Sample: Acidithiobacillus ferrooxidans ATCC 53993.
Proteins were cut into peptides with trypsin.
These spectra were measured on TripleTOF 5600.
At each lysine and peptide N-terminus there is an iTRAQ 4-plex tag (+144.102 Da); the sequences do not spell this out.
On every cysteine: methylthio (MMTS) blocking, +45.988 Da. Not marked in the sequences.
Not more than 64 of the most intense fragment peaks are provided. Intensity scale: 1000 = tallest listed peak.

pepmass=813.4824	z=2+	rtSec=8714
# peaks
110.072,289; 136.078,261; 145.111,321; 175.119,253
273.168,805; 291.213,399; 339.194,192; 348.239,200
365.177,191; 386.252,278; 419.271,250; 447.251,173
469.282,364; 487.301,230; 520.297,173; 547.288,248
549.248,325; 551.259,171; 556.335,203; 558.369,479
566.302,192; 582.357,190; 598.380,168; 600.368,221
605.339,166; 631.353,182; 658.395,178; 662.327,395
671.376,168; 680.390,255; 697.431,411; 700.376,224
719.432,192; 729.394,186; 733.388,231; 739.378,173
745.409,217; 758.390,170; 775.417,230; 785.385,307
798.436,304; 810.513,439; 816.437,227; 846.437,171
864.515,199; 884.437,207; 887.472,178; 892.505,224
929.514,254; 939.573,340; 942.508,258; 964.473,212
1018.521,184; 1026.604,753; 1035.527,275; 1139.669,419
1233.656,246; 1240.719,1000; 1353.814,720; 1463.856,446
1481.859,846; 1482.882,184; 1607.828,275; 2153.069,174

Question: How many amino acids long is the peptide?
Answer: Residues: 13.

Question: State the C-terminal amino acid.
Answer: R, arginine.

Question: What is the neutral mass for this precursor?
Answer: 1624.950 Da, the result of (m/z minus 1.00728) times 2.

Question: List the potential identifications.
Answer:
#1 QITLSELPQLLAR 99%

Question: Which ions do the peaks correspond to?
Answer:
y1	175.12
b1	273.17
b2	386.25
b3-18	469.28
b3	487.30
y6	697.43
b6-18	798.44
y7	810.51
y8	939.57
b8	1026.60
y10	1139.67
y11	1240.72
y12	1353.81

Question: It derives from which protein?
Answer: Amino-acid acetyltransferase (argA, B7J5W0), residues 221 to 233.